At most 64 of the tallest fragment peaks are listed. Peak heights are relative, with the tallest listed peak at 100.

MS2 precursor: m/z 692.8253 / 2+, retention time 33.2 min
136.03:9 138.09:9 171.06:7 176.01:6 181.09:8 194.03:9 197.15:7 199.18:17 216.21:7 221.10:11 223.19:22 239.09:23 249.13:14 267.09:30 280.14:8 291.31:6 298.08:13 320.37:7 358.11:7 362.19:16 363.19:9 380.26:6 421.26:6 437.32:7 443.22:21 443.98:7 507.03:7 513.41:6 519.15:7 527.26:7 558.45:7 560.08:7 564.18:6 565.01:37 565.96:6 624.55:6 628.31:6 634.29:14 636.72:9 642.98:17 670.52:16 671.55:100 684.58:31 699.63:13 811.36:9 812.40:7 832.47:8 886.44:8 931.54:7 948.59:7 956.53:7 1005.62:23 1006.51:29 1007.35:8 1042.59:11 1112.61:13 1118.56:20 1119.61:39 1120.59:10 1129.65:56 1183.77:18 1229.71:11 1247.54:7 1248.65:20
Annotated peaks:
| m/z | ion |
|---|---|
| 136.03 | Imm-Y |
| 239.09 | a(2) |
| 249.13 | b(2)-H2O |
| 267.09 | b(2) |
| 362.19 | b(3)-H2O |
| 380.26 | b(3) |
| 437.32 | b(4) |
| 560.08 | y(8)^2 |
| 624.55 | y(9)^2 |
| 811.36 | y(5) |
| 931.54 | y(6)-NH3 |
| 948.59 | y(6) |
| 1005.62 | y(7) |
| 1118.56 | y(8) |
| 1247.54 | y(9) |
Ranked matches:
- HEIGHYYFYR [0.99]
Mods: none; Precursor error: +0.0 ppm; Matched intensity: 21%; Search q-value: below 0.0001; Protein match: Zinc-ribbon domain-containing protein (MSMEI_2944, I7FL11); Protein positions: 186-195; Order taken from the database: Y6-R10

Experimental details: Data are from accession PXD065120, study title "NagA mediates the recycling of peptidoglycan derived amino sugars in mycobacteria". Sample from Mycolicibacterium smegmatis. Recorded for this sample: material: whole cells; medium: Middlebrook 7H9; time: mid-exponential phase (OD600 0.8); genotype: nagA deletion mutant. Proteolysis was carried out with trypsin. Instrument of acquisition: Orbitrap Fusion. Low-resolution MS/MS; allow 0.5 m/z on fragment masses.